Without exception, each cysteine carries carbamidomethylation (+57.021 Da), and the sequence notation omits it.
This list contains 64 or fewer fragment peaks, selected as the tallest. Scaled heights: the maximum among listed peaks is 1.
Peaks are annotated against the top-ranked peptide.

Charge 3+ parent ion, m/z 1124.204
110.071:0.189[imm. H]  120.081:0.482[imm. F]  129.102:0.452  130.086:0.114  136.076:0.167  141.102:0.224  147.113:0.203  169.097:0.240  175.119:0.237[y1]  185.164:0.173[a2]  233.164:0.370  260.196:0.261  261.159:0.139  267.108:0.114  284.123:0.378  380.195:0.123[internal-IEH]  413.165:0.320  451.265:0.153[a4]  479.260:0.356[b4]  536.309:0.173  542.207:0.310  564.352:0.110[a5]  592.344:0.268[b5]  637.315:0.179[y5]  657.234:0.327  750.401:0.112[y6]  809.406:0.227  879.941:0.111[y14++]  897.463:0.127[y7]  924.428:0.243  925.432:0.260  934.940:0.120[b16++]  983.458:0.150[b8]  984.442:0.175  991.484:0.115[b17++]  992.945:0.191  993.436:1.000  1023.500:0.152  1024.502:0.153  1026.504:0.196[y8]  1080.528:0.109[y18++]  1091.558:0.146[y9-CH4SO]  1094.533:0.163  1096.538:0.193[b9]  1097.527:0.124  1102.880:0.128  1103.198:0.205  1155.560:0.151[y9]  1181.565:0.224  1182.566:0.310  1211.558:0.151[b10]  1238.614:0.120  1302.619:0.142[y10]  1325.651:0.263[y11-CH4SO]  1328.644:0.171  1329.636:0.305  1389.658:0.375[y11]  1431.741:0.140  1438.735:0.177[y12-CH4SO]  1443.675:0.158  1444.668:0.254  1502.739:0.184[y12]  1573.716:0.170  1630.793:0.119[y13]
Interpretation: VIEHIM[Oxidation]EDLDTNADKQLSFEEFIMLM[Oxidation]AR - low or VIEHIM[Oxidation]EDLDTNADKQLSFEEFIM[Oxidation]LMAR - low
Neutral mass: 3369.590 Da

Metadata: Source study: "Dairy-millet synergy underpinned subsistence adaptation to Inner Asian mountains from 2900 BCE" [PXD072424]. Sampled organism(s): Homo sapiens. The sample: material: dental calculus; extract: EDTA demineralization, FASP tryptic digest. Protease used: trypsin. The instrument was Q Exactive HF.